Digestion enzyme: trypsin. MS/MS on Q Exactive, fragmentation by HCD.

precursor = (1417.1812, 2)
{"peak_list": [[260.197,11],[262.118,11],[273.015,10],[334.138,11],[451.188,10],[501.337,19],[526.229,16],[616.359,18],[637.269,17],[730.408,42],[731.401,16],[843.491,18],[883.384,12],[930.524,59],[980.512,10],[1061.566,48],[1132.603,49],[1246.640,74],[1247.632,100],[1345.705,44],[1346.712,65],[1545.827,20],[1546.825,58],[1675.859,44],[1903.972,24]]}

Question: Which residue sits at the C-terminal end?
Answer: Lysine (K)

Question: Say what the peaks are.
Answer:
  260.20 y2
  262.12 b3
  501.34 y4
  526.23 b5
  616.36 y5
  637.27 b6-H2O
  730.41 y6
  843.49 y7
  930.52 y8
  1061.57 y9
  1132.60 y10
  1246.64 y11
  1247.63 y11 iso1
  1345.71 y12
  1346.71 y12 iso1
  1545.83 y14

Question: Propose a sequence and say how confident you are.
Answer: GFGYTEFEDLESLVNAMSLNDQLLK
P(correct): 99%